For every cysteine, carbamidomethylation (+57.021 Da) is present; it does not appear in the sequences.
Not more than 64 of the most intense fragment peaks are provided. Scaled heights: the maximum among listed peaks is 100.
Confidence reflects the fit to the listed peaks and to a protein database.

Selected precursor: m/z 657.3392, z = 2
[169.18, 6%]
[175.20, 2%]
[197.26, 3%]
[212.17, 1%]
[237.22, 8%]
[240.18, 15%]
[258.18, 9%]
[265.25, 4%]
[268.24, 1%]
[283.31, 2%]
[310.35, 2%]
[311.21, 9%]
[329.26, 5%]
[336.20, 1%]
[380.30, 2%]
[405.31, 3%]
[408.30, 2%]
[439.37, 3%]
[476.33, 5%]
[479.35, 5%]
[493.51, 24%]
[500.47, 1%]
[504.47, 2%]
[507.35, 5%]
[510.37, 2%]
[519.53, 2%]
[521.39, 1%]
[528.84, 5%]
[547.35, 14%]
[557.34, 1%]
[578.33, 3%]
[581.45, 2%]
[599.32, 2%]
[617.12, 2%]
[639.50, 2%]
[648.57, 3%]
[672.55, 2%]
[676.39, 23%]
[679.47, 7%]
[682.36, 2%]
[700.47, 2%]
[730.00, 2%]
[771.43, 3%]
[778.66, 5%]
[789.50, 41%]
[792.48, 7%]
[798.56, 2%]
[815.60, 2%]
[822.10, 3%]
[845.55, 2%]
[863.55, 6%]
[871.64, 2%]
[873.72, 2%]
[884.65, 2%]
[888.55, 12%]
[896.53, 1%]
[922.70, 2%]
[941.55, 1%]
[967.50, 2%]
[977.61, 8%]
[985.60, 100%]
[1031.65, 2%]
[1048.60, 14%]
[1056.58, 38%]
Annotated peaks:
m/z 175.20: y1 +R
m/z 405.31: y3 +TE
m/z 476.33: y4 +A
m/z 547.35: y5 +A
m/z 676.39: y6 +E
m/z 789.50: y7 +L
m/z 888.55: y8 +V
m/z 985.60: y9 +P
m/z 493.51: y9 2+
m/z 1056.58: y10 +A
m/z 528.84: y10 2+
m/z 258.18: b2 +EQ
m/z 329.26: b3 +A
m/z 771.43: y7-H2O
m/z 967.50: y9-H2O
m/z 240.18: b2-H2O
m/z 311.21: b3-H2O
m/z 408.30: b4-H2O
m/z 507.35: b5-H2O
m/z 648.57: parent-H2O 2+
Proposed sequence: EQAPVLEAATER
Probability correct: 99%
Modifications: none
Chemical formula: C55H92N16O21
Monoisotopic mass: 1312.6623 Da
Precursor mass error: +1.2 ppm
Explained intensity: 70%
Cleavages seen: 9 of 11
Residues the ladder does not order: E1-Q2, T10-E11

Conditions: Recorded for this sample: run type: fraction series; organism: Candidatus Nanohaloarchaeum antarcticus with Halorubrum lacusprofundi (enrichment co-culture); material: cells (whole cell protein extract); extract: SDS-PAGE gel slice, in-gel trypsin digest; fraction: gel slice 52-95 kDa. Digestion: trypsin. The data come from Orbitrap Fusion Lumos. Fragments were measured at unit resolution, so match them within 0.5 m/z.